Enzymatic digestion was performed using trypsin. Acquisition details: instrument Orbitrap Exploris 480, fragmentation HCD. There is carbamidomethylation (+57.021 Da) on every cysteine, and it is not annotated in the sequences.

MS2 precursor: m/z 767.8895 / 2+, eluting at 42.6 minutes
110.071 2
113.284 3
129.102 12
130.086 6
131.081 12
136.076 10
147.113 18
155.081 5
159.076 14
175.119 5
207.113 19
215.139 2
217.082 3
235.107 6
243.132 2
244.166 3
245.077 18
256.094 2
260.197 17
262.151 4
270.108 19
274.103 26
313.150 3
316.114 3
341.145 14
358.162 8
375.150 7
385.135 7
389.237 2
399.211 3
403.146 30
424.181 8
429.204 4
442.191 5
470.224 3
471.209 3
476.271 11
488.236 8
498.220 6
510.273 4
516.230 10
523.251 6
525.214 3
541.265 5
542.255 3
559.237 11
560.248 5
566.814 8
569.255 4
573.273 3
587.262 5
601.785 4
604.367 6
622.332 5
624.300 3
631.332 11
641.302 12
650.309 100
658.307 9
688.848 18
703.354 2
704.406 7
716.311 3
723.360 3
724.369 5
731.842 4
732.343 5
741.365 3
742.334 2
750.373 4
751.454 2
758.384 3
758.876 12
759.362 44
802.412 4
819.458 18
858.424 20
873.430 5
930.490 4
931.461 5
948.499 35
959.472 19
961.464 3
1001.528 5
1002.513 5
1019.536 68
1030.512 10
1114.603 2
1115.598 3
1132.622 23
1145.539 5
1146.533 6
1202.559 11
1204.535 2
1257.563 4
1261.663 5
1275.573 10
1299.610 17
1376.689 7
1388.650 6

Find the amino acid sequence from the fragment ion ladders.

For the precursor at m/z 767.8895 in charge state 2+, the neutral mass is 1533.764 Da.

y series, read from the C-terminus, beginning at water plus a proton (19.018):
y1 147.113: +128.095 = K
y2 260.197: +113.084 = L/I
y3 389.237: +129.040 = E
y4 476.271: +87.034 = S
y5 604.367: +128.096 = K
y7 819.458: +215.091 = possibly N + T, or Q + S
y8 948.499: +129.041 = E
y9 1019.536: +71.037 = A
y10 1132.622: +113.086 = L/I
y11 1261.663: +129.041 = E
y12 1376.689: +115.026 = D
Difference between MH+ and the last y ion: 158.08 = possibly A + S, or G + T

b ladder, starting at 1.007 for a proton, read from the N-terminus:
b2 159.076: +158.069 = possibly A + S, or G + T
b3 274.103: +115.027 = D
b4 403.146: +129.043 = E
b5 516.230: +113.084 = L/I
b6 587.262: +71.032 = A
b7 716.311: +129.049 = E
b 1146.533: +430.222 = unidentified residues
b 1275.573: +129.040 = E
b 1388.650: +113.077 = L/I
The last b ion falls 128.11 short of MH+ minus water, which corresponds to K

These steps get as far as <gap 158.069>DELAE<gap 215.091>KSELK, leaving the gaps open. Any L could be I.

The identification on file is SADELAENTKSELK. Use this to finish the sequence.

158.069 = SA (calculated 158.069)
215.091 = NT (calculated 215.091)
Calculated mass 1533.752 Da; observed 1533.764 Da.

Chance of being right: 0.90
Peaks accounted for:
m/z 1019.536: y9+
m/z 948.499: y8+
m/z 403.146: b4+
m/z 274.103: b3+
m/z 1132.622: y10+
m/z 819.458: y7+
m/z 147.113: y1+
m/z 688.848: y12++
m/z 245.077: internal DE
m/z 260.197: y2+
m/z 159.076: b2+
m/z 758.876: p-H2O++
m/z 129.102: y1-H2O+
m/z 131.081: a2+
m/z 631.332: y11++
m/z 476.271: y4+
m/z 516.230: b5+
m/z 1275.573: b12+
m/z 358.162: internal DEL
m/z 488.236: a5+
m/z 566.814: y10++
m/z 375.150: a4+
m/z 1376.689: y12+
m/z 385.135: b4-H2O+
m/z 130.086: y1-NH3+
m/z 498.220: b5-H2O+
m/z 604.367: y5+
m/z 1146.533: b11+
m/z 1388.650: b13+
m/z 1002.513: y9-NH3+
m/z 724.369: y13++
m/z 622.332: y11-H2O++
m/z 1261.663: y11+
m/z 587.262: b6+
m/z 1001.528: y9-H2O+
m/z 930.490: y8-H2O+
m/z 569.255: b6-H2O+
m/z 510.273: y9++
m/z 1257.563: b12-H2O+
m/z 217.082: internal SE
m/z 316.114: internal ADE
m/z 1115.598: y10-NH3+
m/z 716.311: b7+
m/z 243.132: internal EL
m/z 389.237: y3+
m/z 215.139: internal EL-CO
m/z 256.094: b3-H2O+
m/z 1114.603: y10-H2O+
Likely also present: AYPGDATVTVCHSR [z=2] - y1+ 175.119, b2+ 235.107, y2+ 262.151, y3+ 399.211, y4+ 559.237, y5+ 658.307, y6+ 759.362, y7+ 858.424, y8+ 959.472, y9+ 1030.512, y10+ 1145.539, y11+ 1202.559, y12+ 1299.610